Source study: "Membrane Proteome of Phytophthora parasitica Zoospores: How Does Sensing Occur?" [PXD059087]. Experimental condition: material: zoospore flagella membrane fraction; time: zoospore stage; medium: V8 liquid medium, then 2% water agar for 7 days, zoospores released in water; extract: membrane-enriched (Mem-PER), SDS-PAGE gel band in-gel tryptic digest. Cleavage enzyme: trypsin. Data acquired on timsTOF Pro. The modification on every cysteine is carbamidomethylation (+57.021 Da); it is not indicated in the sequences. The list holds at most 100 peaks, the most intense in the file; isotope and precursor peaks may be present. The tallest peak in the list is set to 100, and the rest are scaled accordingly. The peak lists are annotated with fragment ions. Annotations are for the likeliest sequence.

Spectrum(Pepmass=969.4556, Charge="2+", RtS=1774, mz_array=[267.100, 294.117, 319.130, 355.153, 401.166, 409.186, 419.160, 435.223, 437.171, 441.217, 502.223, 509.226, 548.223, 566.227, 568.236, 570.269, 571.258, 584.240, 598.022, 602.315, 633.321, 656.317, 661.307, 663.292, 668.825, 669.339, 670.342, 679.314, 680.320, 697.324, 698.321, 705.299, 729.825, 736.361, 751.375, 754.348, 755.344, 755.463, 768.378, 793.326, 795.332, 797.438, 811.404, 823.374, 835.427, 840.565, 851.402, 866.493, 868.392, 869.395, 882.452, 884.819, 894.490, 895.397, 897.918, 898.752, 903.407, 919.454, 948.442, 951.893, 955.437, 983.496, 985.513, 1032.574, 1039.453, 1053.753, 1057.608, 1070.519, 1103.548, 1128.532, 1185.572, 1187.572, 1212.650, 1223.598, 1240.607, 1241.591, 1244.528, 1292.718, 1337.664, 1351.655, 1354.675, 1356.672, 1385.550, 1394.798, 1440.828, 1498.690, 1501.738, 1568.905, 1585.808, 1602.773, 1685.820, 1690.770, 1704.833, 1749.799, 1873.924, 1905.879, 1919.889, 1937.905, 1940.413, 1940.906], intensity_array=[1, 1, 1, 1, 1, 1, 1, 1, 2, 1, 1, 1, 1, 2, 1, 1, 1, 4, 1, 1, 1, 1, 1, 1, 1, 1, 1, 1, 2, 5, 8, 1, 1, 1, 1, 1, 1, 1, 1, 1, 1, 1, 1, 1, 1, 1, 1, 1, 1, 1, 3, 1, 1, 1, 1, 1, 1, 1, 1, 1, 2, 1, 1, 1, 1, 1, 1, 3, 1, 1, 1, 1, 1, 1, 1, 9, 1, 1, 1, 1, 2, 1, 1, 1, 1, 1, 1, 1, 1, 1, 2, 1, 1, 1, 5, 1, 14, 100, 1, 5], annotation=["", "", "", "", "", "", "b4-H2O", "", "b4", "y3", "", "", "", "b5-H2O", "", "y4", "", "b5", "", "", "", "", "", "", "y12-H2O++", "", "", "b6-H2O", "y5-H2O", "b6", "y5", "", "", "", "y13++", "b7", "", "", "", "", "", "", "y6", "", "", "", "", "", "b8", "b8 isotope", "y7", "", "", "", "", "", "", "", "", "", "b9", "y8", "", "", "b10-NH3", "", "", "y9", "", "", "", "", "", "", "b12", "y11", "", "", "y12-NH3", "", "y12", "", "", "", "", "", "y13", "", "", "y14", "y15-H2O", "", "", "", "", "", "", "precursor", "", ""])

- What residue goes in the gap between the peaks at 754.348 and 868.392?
  For a gap of 114.044, the match is asparagine (N), with residue mass 114.043.

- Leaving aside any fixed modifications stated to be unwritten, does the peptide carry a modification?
  Yep: oxidation on M1 and oxidation on M15.

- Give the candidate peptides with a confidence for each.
  M(ox)STTFIGNSTAIQEM(ox)FK
Match probability: 0.99

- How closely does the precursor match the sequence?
  theoretical_mz=969.4528; error=+2.9 ppm.

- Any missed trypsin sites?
  No site was missed.

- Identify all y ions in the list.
  y3, y4, y5, y6, y7, y8, y9, y11, y12, y13 and y14.

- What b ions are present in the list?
  b4, b5, b6, b7, b8, b9 and b12.